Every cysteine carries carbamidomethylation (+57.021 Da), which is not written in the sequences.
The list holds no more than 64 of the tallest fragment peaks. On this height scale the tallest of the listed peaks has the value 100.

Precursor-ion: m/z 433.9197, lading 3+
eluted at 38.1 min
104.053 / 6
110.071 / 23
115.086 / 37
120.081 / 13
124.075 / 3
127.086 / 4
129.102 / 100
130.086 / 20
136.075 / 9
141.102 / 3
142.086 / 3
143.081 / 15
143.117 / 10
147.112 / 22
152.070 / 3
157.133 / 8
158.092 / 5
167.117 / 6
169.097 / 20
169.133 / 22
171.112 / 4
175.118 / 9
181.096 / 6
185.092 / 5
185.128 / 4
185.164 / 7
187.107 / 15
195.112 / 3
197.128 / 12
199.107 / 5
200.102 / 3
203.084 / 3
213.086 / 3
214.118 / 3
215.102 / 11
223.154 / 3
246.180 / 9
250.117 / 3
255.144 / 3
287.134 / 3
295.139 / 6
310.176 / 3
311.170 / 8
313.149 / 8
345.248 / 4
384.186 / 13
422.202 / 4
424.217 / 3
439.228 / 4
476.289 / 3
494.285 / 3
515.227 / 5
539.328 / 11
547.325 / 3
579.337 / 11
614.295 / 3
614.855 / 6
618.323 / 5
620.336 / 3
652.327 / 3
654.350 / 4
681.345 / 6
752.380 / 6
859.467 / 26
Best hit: AAGLKPTNAMVVK (very high, 99%)
Elemental formula: C57H102N16O16S
Share of listed intensity explained: 51%
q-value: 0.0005
Source protein: BMA-MLC-3 (bma-mlc-3, A0A0I9N6H9)
Protein's organism: Brugia malayi
Peaks accounted for: 129.10: y1-18 | 115.09: a2 | 859.47: y8 | 147.11: y1 | 130.09: y1-17 | 143.08: b2 | 384.19: int PTNA | 579.34: y11^2 | 246.18: y2 | 313.15: int PTN | 104.05: M immonium | 614.86: y12^2 | 295.14: int PTN-18 | 515.23: int PTNAM | 345.25: y3 | 614.30: int PTNAMV | 494.29: y9^2 | 476.29: y4 | 287.13: int TNA | 547.33: y5 | 200.10: b3

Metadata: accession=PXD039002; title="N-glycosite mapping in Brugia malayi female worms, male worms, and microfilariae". The material is from Brugia malayi. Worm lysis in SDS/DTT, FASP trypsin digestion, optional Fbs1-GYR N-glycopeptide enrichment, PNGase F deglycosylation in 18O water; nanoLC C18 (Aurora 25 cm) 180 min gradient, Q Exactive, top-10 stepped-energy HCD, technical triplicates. Recorded for this sample: material: microfilariae; time: microfilariae; treatment: PNGase F deglycosylation in 18O water; extract: total tryptic peptides (no enrichment). Digestion was done with trypsin. Instrument and fragmentation method: Q Exactive, HCD.